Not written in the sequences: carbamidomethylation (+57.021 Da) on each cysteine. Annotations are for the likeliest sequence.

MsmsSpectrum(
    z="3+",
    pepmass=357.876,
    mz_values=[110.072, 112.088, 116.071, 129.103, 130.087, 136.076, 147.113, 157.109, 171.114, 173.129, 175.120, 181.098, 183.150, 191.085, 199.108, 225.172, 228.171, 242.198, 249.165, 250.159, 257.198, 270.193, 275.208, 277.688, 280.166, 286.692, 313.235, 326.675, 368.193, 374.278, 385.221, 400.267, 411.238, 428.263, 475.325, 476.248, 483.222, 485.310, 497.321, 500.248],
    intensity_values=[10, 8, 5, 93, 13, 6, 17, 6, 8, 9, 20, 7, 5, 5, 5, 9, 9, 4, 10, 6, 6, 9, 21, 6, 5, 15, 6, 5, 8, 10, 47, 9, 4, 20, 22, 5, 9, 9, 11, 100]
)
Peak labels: 112.09 is Imm-R-NH3; 129.10 is y1-H2O; 130.09 is y1-NH3; 147.11 is y1; 171.11 is int PT-CO; 181.10 is int PT-H2O; 199.11 is int PT; 228.17 is int VK; 242.20 is a2; 257.20 is y2-H2O; 270.19 is b2; 275.21 is y2; 277.69 is y5-H2O²⁺; 286.69 is y5²⁺; 368.19 is b3-NH3; 374.28 is y3; 385.22 is b3; 475.33 is y4; 483.22 is b4-NH3; 500.25 is b4
Plausible peptides:
1) RIDDPTVKK (almost certain)
Modified residues: none
Chemical formula: C46H82N14O15
Theoretical neutral mass: 1070.6084 Da
Explained intensity: 72%
Protein: non-chaperonin molecular chaperone ATPase (hsp70-2, Q7RW06)
Position in protein: 80-88
Measured neutral mass: 1070.606 Da
Order not fixed by the main ion series: R1-I2

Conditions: The sample was obtained from Neurospora crassa. Conditions of this sample: strain: FGSC 2489; genotype: wild type; medium: Vogel's salts, pre-grown on 2% sucrose; treatment: D-xylose; dose: 2 mM; time: 2 minute. The peptides result from digestion with trypsin. Instrument used: Q Exactive.